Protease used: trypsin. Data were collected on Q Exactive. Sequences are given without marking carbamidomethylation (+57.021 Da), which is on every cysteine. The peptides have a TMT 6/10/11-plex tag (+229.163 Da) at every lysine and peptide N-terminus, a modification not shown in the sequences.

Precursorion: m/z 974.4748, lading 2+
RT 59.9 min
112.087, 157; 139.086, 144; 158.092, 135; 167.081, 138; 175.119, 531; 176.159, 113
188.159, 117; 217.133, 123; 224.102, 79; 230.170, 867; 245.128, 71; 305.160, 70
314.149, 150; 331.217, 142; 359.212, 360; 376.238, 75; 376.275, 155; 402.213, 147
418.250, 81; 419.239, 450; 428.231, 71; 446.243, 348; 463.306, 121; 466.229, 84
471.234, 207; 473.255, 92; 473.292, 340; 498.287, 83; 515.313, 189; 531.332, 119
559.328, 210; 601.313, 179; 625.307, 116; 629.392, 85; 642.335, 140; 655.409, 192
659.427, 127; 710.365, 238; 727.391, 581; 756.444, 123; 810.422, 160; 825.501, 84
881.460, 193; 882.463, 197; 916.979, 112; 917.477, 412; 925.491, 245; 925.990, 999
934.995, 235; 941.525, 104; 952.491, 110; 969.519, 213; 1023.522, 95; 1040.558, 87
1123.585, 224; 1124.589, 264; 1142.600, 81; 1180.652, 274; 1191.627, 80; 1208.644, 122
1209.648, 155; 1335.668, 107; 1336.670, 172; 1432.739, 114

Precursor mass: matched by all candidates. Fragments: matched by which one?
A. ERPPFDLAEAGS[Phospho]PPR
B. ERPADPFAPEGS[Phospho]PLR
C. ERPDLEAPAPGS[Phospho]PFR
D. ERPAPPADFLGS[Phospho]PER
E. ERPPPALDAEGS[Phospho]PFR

(C)
Matching b and y ions: 3 for A, 3 for B, 8 for C, 3 for D and 4 for E.

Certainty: 90%
Ion assignments: y1 at 175.119, y3 at 419.239, b1 at 359.212, b2 at 515.313, b4 at 727.391, b6 at 969.519, b7 at 1040.558, b9 at 1208.644, y1-NH3 at 158.092, y2-NH3 at 305.160, y3-NH3 at 402.213, y6-H3PO4 at 642.335, y8-H3PO4 at 810.422, y9-H3PO4 at 881.460, y11-H3PO4 at 1123.585, y13-H3PO4 at 1335.668, b2-NH3 at 498.287, b4-NH3 at 710.365, b6-NH3 at 952.491, b7-NH3 at 1023.522, b9-NH3 at 1191.627, a1 at 331.217, a6 at 941.525, a9 at 1180.652, prec-H3PO4++ at 925.491, R-NH3 immonium at 112.087, tag ion at 230.170, y9-H3PO4 13C at 882.463, y11-H3PO4 13C at 1124.589, b9 13C at 1209.648, y13-H3PO4 13C at 1336.670